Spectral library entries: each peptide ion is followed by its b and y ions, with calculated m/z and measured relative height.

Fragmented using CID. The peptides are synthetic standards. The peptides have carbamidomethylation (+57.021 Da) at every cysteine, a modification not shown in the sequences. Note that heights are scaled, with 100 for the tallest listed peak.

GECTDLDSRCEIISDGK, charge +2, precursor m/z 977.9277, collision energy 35
319.161 4 y3
347.102 6 b3
406.193 19 y4
461.221 4 y8(2+)
517.714 8 b9(2+)
519.277 31 y5
539.271 4 y9(2+)
563.177 12 b5
582.788 23 y10(2+)
632.361 15 y6
640.301 4 y11(2+)
662.251 8 b11(2+)
676.261 8 b6
696.843 38 y12(2+)
718.793 19 b12(2+)
761.404 6 y7
775.335 8 b13(2+)
791.288 29 b7
804.880 8 y14(2+)
818.851 8 b14(2+)
876.364 17 b15(2+)
878.320 10 b8
884.896 56 y15(2+)
904.875 33 b16(2+)
921.435 19 y8
949.417 23 y16(2+)
1034.421 25 b9
1077.536 8 y9
1164.568 100 y10
1194.451 4 b10
1279.595 21 y11
1323.494 38 b11
1392.679 23 y12
1436.578 56 b12
1507.706 4 y13
1549.662 71 b13
1608.753 4 y14
1636.694 17 b14
1751.721 85 b15
1768.784 2 y15
1808.743 12 b16

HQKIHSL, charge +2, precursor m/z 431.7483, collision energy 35
219.134 21 y2
266.125 28 b2
322.685 100 b5(2+)
356.193 21 y3
363.219 7 y6(2+)
366.201 93 b6(2+)
394.220 7 b3
469.277 7 y4
507.304 14 b4
597.372 48 y5
644.363 31 b5
725.430 41 y6

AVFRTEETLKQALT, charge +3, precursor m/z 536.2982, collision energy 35
467.735 2 b8(2+)
524.277 18 b9(2+)
560.340 2 y5
687.872 17 b12(2+)
704.373 2 b6
718.891 5 y12(2+)
744.414 100 b13(2+)
833.415 2 b7
1047.547 5 b9